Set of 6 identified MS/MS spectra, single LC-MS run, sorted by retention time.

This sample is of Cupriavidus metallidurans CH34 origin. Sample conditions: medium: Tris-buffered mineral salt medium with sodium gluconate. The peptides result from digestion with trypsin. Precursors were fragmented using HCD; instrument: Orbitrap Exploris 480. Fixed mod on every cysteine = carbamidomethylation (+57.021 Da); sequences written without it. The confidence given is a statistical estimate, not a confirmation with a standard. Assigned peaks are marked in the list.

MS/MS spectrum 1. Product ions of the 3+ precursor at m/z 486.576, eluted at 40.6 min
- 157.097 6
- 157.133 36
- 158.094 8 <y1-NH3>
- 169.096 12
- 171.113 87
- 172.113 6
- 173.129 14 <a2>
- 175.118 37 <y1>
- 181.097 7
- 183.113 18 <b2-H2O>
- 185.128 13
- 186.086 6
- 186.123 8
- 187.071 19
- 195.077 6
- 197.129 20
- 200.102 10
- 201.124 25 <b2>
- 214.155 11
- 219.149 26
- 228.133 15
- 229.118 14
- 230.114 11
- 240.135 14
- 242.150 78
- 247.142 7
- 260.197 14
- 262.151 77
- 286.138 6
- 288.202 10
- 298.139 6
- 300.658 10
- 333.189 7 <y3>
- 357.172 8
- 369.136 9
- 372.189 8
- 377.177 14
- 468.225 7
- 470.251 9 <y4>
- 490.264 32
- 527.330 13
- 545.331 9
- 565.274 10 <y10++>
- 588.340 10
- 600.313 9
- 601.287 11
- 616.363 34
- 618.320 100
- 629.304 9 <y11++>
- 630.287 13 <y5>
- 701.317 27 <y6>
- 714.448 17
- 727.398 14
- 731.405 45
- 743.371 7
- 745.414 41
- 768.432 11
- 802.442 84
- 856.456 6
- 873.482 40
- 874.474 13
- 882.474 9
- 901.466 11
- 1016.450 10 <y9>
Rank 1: VTQIDSIACHTGR
Estimated probability: 90%
Species: Cupriavidus metallidurans

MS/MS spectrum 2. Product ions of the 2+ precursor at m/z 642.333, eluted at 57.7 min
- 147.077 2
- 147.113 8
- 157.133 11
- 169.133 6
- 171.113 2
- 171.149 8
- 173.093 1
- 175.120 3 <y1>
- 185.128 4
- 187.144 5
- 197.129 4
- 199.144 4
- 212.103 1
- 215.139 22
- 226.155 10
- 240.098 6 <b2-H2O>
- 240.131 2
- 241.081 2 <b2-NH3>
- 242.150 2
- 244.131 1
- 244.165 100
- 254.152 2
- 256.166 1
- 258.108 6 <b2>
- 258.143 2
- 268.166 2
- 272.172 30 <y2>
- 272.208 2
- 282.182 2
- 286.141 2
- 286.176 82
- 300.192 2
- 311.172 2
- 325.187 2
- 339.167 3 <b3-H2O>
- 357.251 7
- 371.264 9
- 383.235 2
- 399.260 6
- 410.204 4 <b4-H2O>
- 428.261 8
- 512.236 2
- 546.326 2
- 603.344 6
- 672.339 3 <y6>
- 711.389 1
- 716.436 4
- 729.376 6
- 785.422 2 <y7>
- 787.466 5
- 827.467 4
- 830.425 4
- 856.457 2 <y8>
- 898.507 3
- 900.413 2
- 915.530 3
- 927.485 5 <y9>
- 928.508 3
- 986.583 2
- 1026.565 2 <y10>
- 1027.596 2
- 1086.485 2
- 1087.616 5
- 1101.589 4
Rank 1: EQVAALVDADPR
Estimated probability: 99%
Species: Cupriavidus metallidurans

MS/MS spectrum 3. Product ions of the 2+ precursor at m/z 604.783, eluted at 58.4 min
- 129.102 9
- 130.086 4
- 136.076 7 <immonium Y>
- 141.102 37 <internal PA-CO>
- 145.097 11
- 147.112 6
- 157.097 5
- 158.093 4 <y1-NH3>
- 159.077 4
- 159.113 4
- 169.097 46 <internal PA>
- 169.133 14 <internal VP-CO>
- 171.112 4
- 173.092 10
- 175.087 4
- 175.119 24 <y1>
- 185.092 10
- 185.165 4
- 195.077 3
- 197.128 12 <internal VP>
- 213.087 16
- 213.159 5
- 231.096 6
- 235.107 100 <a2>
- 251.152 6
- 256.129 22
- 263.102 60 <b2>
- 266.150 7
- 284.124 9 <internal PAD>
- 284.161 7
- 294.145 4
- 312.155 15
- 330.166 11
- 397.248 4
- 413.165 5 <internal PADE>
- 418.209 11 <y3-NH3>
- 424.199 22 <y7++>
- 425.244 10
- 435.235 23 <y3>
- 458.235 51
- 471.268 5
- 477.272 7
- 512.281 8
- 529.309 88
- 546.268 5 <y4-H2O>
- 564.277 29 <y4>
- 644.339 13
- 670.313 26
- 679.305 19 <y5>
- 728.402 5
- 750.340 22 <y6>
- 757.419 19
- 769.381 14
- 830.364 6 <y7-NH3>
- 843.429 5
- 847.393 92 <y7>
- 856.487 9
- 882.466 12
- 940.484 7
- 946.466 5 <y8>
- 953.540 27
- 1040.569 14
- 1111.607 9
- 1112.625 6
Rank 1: DFVPADEPYR
Estimated probability: 99%
Species: Cupriavidus metallidurans

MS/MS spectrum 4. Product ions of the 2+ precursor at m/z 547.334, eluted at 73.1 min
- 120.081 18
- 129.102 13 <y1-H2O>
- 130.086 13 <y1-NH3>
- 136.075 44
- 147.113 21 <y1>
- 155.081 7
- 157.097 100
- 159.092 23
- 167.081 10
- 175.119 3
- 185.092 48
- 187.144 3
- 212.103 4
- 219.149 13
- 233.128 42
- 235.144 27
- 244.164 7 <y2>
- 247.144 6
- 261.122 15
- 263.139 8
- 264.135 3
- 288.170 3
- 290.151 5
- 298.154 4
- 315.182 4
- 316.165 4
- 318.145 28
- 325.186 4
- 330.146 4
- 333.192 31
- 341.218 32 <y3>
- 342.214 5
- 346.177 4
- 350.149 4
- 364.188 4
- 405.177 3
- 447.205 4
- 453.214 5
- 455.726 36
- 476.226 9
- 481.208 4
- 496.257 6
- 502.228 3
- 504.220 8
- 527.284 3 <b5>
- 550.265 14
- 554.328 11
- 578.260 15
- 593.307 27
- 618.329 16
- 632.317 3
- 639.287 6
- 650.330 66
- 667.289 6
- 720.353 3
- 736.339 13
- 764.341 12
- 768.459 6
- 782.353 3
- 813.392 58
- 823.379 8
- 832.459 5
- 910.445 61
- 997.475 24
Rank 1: IGQDILIPPK
Estimated probability: 90%
Species: Cupriavidus metallidurans

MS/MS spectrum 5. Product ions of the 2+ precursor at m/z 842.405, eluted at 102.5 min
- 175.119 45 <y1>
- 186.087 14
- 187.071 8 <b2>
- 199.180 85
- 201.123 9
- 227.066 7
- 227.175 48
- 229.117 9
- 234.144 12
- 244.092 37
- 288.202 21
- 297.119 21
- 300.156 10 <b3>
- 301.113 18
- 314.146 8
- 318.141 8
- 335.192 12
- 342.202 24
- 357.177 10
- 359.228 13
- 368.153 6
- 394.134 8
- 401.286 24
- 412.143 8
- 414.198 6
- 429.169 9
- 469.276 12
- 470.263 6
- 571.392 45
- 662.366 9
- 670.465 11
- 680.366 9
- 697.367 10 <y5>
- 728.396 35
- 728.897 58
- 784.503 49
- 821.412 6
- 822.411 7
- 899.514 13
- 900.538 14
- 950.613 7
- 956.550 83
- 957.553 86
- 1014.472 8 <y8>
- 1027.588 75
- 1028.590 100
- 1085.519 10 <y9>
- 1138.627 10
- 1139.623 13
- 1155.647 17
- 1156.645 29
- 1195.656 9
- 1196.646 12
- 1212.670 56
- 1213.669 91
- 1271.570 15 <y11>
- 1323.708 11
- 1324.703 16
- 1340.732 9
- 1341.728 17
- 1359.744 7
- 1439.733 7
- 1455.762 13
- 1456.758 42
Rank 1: GEIIDAADAMPYYVR
Estimated probability: 90%
Species: Cupriavidus metallidurans
Probably co-isolated: LLDQGQAGDNVGLLLR (2+, m/z 841.46): b2 227.175, y2 288.202, b3 342.202, y3 401.286, b4 470.263, y5 571.392, y6 670.465, y7 784.503, y9 956.550, y10 1027.588, y11 1155.647, y12 1212.670, y13 1340.732, y14 1455.762

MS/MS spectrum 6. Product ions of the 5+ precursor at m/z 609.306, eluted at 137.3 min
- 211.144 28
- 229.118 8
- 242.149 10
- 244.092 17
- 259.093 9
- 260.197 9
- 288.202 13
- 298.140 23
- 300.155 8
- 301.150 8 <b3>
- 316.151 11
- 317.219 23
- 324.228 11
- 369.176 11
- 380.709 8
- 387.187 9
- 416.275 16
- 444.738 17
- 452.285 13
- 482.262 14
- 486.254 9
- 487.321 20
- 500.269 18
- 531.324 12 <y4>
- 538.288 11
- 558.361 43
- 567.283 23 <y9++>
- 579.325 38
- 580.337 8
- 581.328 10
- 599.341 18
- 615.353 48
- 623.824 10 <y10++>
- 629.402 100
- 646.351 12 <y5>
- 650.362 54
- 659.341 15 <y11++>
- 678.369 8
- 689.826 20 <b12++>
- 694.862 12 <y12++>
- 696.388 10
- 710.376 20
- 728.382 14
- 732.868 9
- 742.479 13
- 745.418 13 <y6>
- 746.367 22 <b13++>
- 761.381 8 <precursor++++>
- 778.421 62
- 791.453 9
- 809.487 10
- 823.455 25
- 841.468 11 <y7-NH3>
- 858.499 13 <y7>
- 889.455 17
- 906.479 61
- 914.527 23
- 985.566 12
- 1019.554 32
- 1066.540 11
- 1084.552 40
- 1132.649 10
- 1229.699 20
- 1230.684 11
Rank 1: GKDIFVEAHHEDLYAAIDCLVDKLDR
Estimated probability: 90%
Species: Cupriavidus metallidurans
Probably co-isolated: EEIKEVLAGDIAAAVGLK (3+, m/z 609.35): b2 259.093, y2 260.197, y3 317.219, y5 487.321, b4 500.269, y6 558.361, b6 728.382, y8 742.479, y10 914.527, y11 985.566, b10 1084.552